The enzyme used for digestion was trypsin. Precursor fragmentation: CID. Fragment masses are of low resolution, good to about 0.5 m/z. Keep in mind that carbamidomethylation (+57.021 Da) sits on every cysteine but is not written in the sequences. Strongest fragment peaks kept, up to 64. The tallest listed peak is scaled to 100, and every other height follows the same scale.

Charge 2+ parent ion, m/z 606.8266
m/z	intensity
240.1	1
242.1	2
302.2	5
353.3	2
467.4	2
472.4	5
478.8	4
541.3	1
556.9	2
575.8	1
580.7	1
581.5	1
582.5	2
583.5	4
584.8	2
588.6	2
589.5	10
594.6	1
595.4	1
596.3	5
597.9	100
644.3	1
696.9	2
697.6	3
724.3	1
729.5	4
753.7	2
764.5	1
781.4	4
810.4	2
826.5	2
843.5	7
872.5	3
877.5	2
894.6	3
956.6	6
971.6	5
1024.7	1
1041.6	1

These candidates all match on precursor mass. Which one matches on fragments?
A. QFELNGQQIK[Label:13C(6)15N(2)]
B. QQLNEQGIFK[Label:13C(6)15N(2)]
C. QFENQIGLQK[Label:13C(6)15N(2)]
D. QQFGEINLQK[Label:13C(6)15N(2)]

Answer: B

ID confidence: very strong
Fragment ions:
- 302.2: y2+
- 472.4: y4+
- 478.8: y8++
- 583.5: y5-NH3+
- 596.3: b5-NH3+
- 597.9: p-H2O++
- 729.5: y6+
- 781.4: b7-NH3+
- 843.5: y7+
- 894.6: b8-NH3+
- 956.6: y8+